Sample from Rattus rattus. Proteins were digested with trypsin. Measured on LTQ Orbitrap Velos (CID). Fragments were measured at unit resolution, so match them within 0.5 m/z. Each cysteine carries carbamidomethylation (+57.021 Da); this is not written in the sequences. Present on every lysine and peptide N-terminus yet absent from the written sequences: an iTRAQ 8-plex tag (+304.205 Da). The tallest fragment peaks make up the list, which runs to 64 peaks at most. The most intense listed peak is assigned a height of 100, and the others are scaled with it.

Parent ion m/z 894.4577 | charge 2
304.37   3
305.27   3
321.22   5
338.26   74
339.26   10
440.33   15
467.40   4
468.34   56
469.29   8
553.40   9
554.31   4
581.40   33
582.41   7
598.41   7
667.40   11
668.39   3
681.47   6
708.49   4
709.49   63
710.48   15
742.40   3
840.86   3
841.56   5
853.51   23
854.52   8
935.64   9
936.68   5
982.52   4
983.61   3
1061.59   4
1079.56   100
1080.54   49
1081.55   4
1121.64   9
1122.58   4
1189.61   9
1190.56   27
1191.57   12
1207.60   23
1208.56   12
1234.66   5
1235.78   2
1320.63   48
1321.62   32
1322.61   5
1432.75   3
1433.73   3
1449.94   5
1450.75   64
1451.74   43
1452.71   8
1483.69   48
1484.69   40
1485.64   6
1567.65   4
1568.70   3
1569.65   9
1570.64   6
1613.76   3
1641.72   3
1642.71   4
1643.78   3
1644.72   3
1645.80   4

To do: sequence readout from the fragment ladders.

Precursor (2+) at m/z 894.4577: neutral mass 1786.901 Da.

y series (read from the C-terminus; start 19.018, water plus a proton):
y2 338.26: +319.24 = a mass that would fit R + Y
y4 554.31: +216.05 = a mass that would fit D + T, or E + S
y5 667.40: +113.09 = L/I
y? 853.51: +186.11 = a mass that would fit W, or A + D, or E + G, or S + V
y? 982.52: +129.01 = E
y? 1079.56: +97.04 = P
y? 1207.60: +128.04 = Q
y? 1320.63: +113.03 = L/I
How far from the last y ion to MH+? 467.28 = Y with the terminal +304.21

b ladder from the N-terminus, baseline proton = 1.007:
b1 468.34: +467.33 = Y with the terminal +304.21
b2 581.40: +113.06 = L/I
b3 709.49: +128.09 = Q
b5 935.64: +226.15 = a mass that would fit E + P, or L/I + L/I
b? 1121.64: +186.00 = a mass that would fit W, or A + D, or E + G, or S + V
b? 1234.66: +113.02 = L/I
b? 1450.75: +216.09 = a mass that would fit D + T, or E + S
b? 1613.76: +163.01 = Y
Remainder from the last b ion to MH+ minus water: 156.14 = R

Together the steps give YLQPE<186.00>L<216.09>YR, with each open stretch written as its mass. L is written for L/I.

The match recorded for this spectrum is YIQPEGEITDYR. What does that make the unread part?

- GE: calculated 186.064, observed 186.00
- TD: calculated 216.075, observed 216.09
Whole peptide: calculated 1786.904 Da, measured 1786.901.

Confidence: high
Fragment matches: 338.26 is y2; 554.31 is y4; 667.40 is y5; 853.51 is y7; 982.52 is y8; 1079.56 is y9; 1207.60 is y10; 1320.63 is y11; 468.34 is b1; 581.40 is b2; 709.49 is b3; 935.64 is b5; 1121.64 is b7; 1234.66 is b8; 1450.75 is b10; 1613.76 is b11; 321.22 is y2-NH3; 1061.59 is y9-H2O; 1189.61 is y10-H2O; 1190.56 is y10-NH3; 1432.75 is b10-H2O; 1433.73 is b10-NH3; 440.33 is a1; 553.40 is a2; 681.47 is a3; 469.29 is b1 13C; 582.41 is b2 13C; 668.39 is y5 13C; 710.48 is b3 13C; 854.52 is y7 13C; 936.68 is b5 13C; 983.61 is y8 13C; 1080.54 is y9 13C; 1122.58 is b7 13C; 1191.57 is y10-NH3 13C; 1208.56 is y10 13C; 1235.78 is b8 13C; 1321.62 is y11 13C; 1451.74 is b10 13C